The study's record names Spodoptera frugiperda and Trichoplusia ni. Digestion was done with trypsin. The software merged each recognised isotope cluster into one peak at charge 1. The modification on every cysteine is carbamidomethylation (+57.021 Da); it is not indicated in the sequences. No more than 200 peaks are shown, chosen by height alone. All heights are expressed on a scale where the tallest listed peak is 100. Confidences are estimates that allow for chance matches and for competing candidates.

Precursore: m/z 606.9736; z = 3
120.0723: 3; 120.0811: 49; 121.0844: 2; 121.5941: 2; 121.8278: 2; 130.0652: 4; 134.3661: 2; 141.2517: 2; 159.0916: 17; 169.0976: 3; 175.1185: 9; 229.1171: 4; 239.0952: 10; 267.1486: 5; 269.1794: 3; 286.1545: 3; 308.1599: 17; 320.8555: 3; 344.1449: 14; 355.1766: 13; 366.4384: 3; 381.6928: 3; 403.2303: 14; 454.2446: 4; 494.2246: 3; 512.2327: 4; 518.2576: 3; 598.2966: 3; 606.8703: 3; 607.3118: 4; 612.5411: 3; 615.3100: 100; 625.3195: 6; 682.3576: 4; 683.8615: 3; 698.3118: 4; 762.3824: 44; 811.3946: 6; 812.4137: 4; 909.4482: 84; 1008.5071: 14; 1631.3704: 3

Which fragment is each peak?
y1 (175.1185) | y3 (403.2303) | y4 (518.2576) | y5 (615.3100) | y5(2+) (308.1599) | y6 (762.3824) | y6(2+) (381.6928) | y7 (909.4482) | y8 (1008.5071) | b2 (229.1171) | b3 (344.1449) | b6 (625.3195) | b7 (811.3946) | y2-H2O (286.1545) | internal-PA (169.0976) | internal-PAW (355.1766) | internal-PAWV (454.2446) | F immonium (120.0811) | W immonium (159.0916) | F immonium iso1 (121.0844)

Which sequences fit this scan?
* LDDLPAWVFFPDVER (99%)

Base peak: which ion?
The peak at m/z 615.3100 is y5: the last 5 residues (PDVER), charge 1+.

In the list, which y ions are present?
y1, y3, y4, y5, y6, y7 and y8.

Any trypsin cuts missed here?
Zero missed sites.